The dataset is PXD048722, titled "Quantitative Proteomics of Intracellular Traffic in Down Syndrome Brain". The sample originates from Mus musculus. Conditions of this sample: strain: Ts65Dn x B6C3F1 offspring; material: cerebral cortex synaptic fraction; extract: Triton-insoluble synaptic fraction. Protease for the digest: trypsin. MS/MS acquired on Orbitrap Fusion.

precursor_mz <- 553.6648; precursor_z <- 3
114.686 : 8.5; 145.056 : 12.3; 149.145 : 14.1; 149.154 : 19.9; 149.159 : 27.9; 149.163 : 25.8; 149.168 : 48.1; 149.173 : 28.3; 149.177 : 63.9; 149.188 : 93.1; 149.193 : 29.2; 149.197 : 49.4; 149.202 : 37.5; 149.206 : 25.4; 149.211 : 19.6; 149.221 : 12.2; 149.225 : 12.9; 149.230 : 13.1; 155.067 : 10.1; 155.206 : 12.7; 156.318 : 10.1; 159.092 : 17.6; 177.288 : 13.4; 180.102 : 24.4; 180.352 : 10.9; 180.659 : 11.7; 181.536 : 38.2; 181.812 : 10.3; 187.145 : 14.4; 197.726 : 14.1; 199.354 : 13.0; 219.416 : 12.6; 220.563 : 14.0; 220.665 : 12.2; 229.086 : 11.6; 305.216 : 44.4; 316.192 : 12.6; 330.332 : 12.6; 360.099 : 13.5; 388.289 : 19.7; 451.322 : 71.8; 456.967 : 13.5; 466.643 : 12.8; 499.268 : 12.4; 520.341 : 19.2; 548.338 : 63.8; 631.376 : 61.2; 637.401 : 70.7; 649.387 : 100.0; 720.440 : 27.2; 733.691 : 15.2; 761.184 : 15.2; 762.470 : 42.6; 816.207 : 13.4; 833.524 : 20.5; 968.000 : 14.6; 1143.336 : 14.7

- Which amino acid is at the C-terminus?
  Lysine, written K.

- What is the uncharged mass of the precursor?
  1657.973 Da, obtained as 3 × (m/z − 1.00728).

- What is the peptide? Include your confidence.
  DK(tmtpro)TIIM(ox)WK(tmtpro) - secure, 99%

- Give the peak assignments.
  649.387: b3+ | 451.322: y1+ | 637.401: y2+ | 548.338: b2+ | 631.376: b3-H2O+ | 305.216: whole tag | 762.470: b4+ | 720.440: y3-CH4SO+ | 833.524: y4-CH4SO+ | 520.341: a2+ | 159.092: imm(W) | 316.192: b3-H2O++

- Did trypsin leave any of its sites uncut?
  The chain stayed uncut after K2, which makes 1.

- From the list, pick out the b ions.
  b2, b3 and b4.

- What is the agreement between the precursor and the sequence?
  A theoretical m/z of 553.6647 puts the error at +0.2 ppm.

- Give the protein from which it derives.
  Small ribosomal subunit protein RACK1 (Rack1, P68040), residues 37 to 44.